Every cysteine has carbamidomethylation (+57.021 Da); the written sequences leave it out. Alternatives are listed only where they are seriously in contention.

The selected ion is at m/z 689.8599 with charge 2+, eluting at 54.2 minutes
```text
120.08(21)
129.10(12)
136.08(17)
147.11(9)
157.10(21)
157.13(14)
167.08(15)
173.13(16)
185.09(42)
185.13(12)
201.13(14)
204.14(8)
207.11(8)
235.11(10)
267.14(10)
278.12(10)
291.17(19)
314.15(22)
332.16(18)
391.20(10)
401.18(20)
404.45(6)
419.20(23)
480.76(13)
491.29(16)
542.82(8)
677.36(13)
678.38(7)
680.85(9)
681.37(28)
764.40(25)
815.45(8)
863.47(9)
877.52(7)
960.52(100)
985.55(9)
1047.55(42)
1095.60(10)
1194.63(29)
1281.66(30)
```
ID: PSFSPVSWSISGK
Estimated probability: 99%
Chemical formula: C64H95N15O19
Calculated mass: 1377.6929 Da
Share of listed intensity explained: 80%
Bonds covered: 11 of 12
Species: Homo sapiens
Measured neutral mass: 1377.705 Da
Peaks accounted for: 960.52 = y9; 1047.55 = y10; 185.09 = b2; 1281.66 = y12; 1194.63 = y11; 764.40 = y7; 419.20 = b4; 314.15 = b3-H2O; 120.08 = imm F; 157.10 = a2; 401.18 = b4-H2O; 291.17 = y3; 332.16 = b3; 491.29 = y5; 173.13 = internal SI-CO; 167.08 = b2-H2O; 201.13 = internal SI; 480.76 = y9 2+; 677.36 = y6; 129.10 = y1-H2O; 391.20 = a4; 235.11 = internal SF; 680.85 = precursor-H2O 2+; 863.47 = y8; 147.11 = y1; 204.14 = y2; 207.11 = internal SF-CO

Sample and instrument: The sample analysed here came from Homo sapiens. Acquired with HCD fragmentation.